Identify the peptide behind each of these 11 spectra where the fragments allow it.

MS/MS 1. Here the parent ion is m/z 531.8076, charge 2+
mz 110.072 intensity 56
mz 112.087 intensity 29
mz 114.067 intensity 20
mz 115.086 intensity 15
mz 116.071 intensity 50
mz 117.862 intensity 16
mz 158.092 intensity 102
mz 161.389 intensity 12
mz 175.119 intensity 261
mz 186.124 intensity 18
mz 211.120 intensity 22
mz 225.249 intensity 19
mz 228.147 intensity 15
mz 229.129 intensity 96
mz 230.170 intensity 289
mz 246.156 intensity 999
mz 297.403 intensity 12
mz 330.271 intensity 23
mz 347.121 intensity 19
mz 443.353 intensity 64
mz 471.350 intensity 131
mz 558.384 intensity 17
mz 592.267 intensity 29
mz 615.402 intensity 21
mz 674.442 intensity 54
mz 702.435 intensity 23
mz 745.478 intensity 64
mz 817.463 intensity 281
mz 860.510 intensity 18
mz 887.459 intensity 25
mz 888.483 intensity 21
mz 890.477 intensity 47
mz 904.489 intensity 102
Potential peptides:
1. K(tmt)ISGSDAR 0.60
2. (tmt)-KISGSDAR 0.25
Too few site-determining ions to place the modification firmly.
Fragment assignments (first sequence): imm R-NH3 112.087; y1-NH3 158.092; y1 175.119; y2-H2O 228.147; y2-NH3 229.129; intact tag 230.170; y2 246.156; a1 330.271; int(SGSD) 347.121; a2 443.353; b2 471.350; b3 558.384; y6 592.267; b4 615.402; a5 674.442; b5 702.435; b6 817.463

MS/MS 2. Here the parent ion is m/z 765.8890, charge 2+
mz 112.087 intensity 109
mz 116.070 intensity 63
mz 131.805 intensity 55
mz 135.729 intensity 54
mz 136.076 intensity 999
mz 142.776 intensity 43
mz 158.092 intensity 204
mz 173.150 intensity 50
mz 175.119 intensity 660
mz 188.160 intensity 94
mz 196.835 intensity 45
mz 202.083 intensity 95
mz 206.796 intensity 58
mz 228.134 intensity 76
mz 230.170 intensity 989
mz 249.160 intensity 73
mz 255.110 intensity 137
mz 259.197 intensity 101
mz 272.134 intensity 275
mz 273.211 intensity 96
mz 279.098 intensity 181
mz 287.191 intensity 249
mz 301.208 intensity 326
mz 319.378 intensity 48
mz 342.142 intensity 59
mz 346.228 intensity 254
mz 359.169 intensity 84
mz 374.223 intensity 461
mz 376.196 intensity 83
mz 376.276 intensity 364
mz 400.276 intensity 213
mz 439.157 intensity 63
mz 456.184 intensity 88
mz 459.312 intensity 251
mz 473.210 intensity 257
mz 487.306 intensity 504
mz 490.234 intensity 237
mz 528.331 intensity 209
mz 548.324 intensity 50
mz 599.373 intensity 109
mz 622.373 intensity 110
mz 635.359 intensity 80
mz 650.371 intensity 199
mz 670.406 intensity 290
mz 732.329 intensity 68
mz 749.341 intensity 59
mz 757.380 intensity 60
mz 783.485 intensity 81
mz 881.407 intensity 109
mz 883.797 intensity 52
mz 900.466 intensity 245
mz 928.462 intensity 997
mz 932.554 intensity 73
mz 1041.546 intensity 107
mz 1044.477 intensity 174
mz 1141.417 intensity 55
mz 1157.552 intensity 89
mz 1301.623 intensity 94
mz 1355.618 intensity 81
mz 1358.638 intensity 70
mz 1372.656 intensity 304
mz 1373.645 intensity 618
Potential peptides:
1. (tmt)-GSLYDYINSNR 0.99
Fragment assignments: imm R-NH3 112.087; imm Y 136.076; y1-NH3 158.092; y1 175.119; int(NS) 202.083; int(IN) 228.134; intact tag 230.170; a1 259.197; y2-NH3 272.134; int(YD) 279.098; b1 287.191; a2 346.228; y3-NH3 359.169; b2 374.223; y3 376.196; a3 459.312; y4-NH3 473.210; b3 487.306; y4 490.234; a4 622.373; b4 650.371; precursor-NH3^2 757.380; y7 881.407; a6 900.466; b6 928.462; b7 1041.546; y8 1044.477; y9 1157.552

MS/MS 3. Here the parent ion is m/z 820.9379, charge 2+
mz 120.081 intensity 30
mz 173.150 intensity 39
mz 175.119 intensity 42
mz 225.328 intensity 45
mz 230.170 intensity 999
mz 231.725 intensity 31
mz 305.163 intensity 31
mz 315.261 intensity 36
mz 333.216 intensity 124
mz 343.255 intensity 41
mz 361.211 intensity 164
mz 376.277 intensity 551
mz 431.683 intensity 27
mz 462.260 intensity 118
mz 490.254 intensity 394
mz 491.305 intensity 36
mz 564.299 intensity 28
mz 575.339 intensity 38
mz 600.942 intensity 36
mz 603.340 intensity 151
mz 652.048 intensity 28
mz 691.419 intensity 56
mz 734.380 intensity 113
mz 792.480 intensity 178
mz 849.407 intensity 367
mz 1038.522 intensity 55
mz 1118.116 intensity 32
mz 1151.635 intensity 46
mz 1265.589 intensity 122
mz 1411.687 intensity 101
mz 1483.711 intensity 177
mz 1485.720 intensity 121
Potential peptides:
1. (tmt)-MELMDTSLDK(tmt) 0.99
Fragment assignments: intact tag 230.170; a1 333.216; b1 361.211; y1 376.277; a2 462.260; b2 490.254; y2 491.305; a3 575.339; b3 603.340; y4 691.419; b4 734.380; y5 792.480; b5 849.407; y7 1038.522; y8 1151.635; b9 1265.589

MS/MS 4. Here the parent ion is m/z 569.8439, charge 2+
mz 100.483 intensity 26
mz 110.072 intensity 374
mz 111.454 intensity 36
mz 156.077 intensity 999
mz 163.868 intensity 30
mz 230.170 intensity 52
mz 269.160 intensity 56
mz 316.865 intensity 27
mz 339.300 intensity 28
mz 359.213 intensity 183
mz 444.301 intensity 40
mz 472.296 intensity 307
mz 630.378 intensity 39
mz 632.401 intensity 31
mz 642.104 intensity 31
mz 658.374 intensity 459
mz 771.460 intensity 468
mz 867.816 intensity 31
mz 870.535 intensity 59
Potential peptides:
1. (tmt)-ELWLVIH 0.99
Fragment assignments: imm H 110.072; y1 156.077; intact tag 230.170; y2 269.160; b1 359.213; a2 444.301; b2 472.296; a3 630.378; b3 658.374; b4 771.460; b5 870.535

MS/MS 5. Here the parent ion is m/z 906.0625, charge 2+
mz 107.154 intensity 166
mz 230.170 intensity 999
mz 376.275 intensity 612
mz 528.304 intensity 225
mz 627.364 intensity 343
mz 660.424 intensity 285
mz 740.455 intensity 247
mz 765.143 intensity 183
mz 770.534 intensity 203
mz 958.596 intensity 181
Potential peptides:
1. (tmt)-PSNVLINALGQVK(tmt) 0.99
Fragment assignments: intact tag 230.170; y1 376.275; b3 528.304; b4 627.364; y4 660.424; b5 740.455; y7 958.596

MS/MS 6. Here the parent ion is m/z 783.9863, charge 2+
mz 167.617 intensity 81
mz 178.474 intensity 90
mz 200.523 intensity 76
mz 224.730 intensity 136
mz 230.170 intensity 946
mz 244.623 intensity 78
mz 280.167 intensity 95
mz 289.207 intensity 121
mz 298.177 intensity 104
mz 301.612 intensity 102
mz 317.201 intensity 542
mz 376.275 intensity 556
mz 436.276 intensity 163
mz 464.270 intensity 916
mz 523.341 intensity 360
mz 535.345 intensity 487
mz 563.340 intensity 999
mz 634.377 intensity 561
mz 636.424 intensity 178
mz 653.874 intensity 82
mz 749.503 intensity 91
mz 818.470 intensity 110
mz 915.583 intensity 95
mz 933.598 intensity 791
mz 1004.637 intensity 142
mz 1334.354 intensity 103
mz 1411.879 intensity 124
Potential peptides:
1. (tmt)-SFVAPSILFK(tmt) 0.99
Fragment assignments: intact tag 230.170; int(PSI-H2O) 280.167; a1 289.207; int(PSI) 298.177; b1 317.201; y1 376.275; a2 436.276; b2 464.270; y2 523.341; a3 535.345; b3 563.340; b4 634.377; y3 636.424; y4 749.503; b6 818.470; y6-H2O 915.583; y6 933.598; y7 1004.637

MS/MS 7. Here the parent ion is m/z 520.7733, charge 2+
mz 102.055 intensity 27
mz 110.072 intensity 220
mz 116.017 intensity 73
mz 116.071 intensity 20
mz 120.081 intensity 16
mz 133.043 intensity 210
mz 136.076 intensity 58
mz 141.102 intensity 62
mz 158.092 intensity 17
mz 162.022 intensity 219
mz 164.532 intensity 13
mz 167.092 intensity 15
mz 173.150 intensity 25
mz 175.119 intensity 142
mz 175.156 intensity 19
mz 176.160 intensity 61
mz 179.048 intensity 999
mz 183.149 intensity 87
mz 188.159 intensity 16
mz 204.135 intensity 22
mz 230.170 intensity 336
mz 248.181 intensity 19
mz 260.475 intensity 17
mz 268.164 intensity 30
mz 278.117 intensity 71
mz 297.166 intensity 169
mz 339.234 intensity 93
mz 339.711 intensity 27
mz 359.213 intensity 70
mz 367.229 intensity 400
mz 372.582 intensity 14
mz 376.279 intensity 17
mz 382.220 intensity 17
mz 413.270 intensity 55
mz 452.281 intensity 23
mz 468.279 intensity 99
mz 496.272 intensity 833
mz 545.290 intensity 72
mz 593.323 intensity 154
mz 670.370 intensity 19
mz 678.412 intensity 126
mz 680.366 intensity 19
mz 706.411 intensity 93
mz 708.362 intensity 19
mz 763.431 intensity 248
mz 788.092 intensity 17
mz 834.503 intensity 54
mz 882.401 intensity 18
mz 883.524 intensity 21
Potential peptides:
1. (tmt)-HEPIGVC(cam) 0.98
Fragment assignments: imm E 102.055; imm H 110.072; imm C(cam) 133.043; y1 179.048; intact tag 230.170; int(PIG) 268.164; y2 278.117; a1 339.234; b1 367.229; b5^2 382.220; a2 468.279; b2 496.272; b3 593.323; a4 678.412; b4 706.411; b5 763.431

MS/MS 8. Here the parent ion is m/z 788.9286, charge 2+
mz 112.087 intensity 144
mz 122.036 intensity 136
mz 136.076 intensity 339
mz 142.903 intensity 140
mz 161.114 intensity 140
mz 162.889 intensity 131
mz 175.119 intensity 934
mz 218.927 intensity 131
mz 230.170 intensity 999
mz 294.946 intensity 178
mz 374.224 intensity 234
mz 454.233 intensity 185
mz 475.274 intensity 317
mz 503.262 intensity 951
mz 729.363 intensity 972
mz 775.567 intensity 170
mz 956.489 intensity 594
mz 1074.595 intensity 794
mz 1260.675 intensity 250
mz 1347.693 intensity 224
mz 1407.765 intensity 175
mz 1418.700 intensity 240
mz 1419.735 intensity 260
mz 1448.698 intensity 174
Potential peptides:
1. (tmt)-SGEPEVQYVALR 0.99
Fragment assignments: imm R-NH3 112.087; imm Y 136.076; y1 175.119; intact tag 230.170; b2 374.224; int(PEVQ) 454.233; a3 475.274; b3 503.262; b5 729.363; b7 956.489; y9 1074.595

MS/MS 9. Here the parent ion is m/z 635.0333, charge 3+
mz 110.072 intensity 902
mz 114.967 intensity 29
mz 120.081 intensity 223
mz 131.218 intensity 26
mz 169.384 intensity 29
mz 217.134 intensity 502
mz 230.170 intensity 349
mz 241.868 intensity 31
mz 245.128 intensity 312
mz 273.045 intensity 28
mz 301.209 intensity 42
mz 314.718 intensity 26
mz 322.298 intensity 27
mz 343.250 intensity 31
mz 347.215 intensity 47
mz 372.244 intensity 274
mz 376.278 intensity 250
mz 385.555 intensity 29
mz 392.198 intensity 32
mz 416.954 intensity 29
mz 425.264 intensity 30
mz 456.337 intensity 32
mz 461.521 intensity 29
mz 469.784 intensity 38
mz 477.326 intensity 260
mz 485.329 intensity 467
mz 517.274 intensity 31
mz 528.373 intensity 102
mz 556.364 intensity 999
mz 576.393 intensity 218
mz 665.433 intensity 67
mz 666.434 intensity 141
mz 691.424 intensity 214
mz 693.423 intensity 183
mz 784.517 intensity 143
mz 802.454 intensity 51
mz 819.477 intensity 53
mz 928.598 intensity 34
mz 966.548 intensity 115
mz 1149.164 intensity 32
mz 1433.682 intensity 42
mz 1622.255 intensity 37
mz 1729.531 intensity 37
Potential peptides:
1. (tmt)-AALAHPFFQDVTK(tmt) 0.99
Fragment assignments: imm H 110.072; imm F 120.081; int(PF-CO) 217.134; intact tag 230.170; int(PF) 245.128; b1 301.209; b5^2 347.215; b2 372.244; y1 376.278; int(PFF) 392.198; y2 477.326; b3 485.329; a4 528.373; b4 556.364; y3 576.393; a5 665.433; y4 691.424; b5 693.423; y5-NH3 802.454; y5 819.477; y6 966.548

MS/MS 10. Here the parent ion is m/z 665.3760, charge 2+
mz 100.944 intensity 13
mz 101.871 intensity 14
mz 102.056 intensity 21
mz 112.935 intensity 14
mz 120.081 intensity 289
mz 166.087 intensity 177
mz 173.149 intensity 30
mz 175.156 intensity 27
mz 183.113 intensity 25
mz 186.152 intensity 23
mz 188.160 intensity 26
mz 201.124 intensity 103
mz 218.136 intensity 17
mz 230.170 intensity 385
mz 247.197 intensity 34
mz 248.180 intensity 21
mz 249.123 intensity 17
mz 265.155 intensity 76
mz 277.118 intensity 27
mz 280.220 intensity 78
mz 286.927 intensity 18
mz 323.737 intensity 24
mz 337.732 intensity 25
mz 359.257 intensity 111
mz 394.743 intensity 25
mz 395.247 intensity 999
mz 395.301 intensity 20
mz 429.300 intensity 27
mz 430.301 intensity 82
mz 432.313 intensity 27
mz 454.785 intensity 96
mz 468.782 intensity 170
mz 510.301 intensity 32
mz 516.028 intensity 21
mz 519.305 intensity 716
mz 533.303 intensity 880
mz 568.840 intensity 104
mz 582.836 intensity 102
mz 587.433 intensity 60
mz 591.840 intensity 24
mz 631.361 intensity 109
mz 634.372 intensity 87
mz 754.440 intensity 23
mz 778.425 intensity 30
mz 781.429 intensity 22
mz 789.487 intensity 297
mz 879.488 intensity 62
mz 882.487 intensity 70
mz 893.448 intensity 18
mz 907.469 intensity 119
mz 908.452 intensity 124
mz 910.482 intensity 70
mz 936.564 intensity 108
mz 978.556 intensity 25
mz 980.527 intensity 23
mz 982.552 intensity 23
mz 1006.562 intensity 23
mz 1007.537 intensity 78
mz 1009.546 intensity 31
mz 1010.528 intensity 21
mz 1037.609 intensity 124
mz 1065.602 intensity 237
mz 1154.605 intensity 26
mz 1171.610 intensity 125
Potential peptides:
1. (tmt)-K(tmt)SDFEVF 0.90
Fragment assignments: imm E 102.056; imm F 120.081; y1 166.087; intact tag 230.170; y2 265.155; b4^2 468.782; b5^2 533.303; b6^2 582.836; b1 587.433; b3 789.487; b4 936.564; a5 1037.609; b5 1065.602

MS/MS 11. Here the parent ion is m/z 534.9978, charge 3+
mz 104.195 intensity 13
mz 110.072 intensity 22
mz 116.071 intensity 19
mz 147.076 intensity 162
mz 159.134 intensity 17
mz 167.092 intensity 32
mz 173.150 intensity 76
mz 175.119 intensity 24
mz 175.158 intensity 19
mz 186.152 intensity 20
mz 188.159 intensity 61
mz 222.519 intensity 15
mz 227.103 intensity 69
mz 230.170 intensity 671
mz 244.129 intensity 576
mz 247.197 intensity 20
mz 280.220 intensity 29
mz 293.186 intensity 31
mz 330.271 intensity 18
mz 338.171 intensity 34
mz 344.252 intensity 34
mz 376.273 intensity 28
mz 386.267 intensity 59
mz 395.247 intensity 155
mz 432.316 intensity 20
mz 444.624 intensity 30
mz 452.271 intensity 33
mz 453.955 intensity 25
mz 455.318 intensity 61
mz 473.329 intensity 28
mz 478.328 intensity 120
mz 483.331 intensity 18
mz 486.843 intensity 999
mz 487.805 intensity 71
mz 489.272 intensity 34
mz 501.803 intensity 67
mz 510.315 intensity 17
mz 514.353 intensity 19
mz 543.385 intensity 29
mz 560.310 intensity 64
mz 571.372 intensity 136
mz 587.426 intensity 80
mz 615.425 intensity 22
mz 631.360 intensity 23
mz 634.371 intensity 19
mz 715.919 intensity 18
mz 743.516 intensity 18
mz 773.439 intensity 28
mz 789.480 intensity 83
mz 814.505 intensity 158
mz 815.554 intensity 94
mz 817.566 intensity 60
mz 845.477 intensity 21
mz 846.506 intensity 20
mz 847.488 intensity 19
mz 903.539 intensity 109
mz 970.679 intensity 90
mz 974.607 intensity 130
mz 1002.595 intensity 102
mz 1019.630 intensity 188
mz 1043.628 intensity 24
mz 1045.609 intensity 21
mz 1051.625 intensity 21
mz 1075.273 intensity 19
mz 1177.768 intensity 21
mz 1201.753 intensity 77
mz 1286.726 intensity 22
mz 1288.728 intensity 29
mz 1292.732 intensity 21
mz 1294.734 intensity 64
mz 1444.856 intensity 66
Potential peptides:
1. (tmt)-K(tmt)SDGGVK(tmt)PQ 0.99
Fragment assignments: y1 147.076; y2-NH3 227.103; intact tag 230.170; y2 244.129; b3^2 395.247; b5^2 452.271; b6^2 501.803; int(GVK(tmt)) 514.353; int(GGVK(tmt)) 571.372; b1 587.426; b3 789.480; y6 814.505; b4 846.506; b5 903.539; a6 974.607; b6 1002.595

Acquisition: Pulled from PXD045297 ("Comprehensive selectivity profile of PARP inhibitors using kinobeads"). This sample is of Homo sapiens origin. Protease used: trypsin.